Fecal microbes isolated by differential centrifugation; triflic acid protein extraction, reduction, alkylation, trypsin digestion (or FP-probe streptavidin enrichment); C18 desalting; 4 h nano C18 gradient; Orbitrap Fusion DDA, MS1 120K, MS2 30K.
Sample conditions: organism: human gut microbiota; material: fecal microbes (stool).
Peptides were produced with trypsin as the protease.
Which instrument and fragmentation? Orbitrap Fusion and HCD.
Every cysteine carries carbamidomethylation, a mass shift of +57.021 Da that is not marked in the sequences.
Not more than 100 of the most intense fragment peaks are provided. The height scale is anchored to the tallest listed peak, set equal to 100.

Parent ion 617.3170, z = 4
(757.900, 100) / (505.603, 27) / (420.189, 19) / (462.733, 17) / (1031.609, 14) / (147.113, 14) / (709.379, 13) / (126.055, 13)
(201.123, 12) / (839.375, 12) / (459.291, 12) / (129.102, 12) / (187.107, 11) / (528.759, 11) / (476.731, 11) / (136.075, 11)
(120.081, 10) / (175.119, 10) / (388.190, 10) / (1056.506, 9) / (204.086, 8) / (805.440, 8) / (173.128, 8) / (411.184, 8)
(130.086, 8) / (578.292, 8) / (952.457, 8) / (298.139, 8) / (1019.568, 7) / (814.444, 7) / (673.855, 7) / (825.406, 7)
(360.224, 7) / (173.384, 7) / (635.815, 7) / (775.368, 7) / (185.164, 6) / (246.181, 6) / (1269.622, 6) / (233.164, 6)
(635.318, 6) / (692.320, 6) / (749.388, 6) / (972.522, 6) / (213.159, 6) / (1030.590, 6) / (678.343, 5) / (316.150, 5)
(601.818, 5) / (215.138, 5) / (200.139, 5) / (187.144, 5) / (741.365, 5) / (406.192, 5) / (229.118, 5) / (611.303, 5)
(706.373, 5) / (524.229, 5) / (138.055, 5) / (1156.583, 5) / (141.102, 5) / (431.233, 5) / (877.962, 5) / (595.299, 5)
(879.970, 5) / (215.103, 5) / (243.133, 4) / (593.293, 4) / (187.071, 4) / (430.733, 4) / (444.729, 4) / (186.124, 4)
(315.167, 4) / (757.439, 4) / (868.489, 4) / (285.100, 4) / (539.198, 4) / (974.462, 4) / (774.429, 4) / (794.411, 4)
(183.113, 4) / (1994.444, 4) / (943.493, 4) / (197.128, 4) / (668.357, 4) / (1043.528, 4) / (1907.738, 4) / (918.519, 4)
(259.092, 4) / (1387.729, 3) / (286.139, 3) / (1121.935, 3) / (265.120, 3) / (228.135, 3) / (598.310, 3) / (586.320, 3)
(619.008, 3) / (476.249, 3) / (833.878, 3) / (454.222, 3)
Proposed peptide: HM[+15.9949]KPAEEIPAFRPGDTVDVNVK
Estimated probability: 99%
Matched intensity: 52% | Bond coverage: 12 of 21 | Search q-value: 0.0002
Labelled peaks: 147.113 (y1), 246.181 (y2), 360.224 (y3), 459.291 (y4), 774.429 (y7), 1043.528 (y10), 673.855 (y12 2+), 709.379 (y13 2+), 757.900 (y14 2+), 505.603 (y14 3+), 814.444 (y15 2+), 943.493 (y17 2+), 285.100 (b2), 839.375 (b7), 420.189 (b7 2+), 952.457 (b8), 476.731 (b8 2+), 129.102 (y1-H2O), 130.086 (y1-NH3), 749.388 (y14-NH3 2+), 805.440 (y15-H2O 2+), 1156.583 (y21-NH3 2+), 692.320 (b6-H2O), 775.368 (b7-CH4SO), 411.184 (b7-H2O 2+), 173.128 (int TV-CO), 183.113 (int TV-H2O), 187.107 (int VD-CO), 201.123 (int TV), 215.103 (int VD), 215.138 (int EI-CO), 243.133 (int EI), 259.092 (int EE), 298.139 (int PAE), 316.150 (int DTV), 120.081 (imm(F))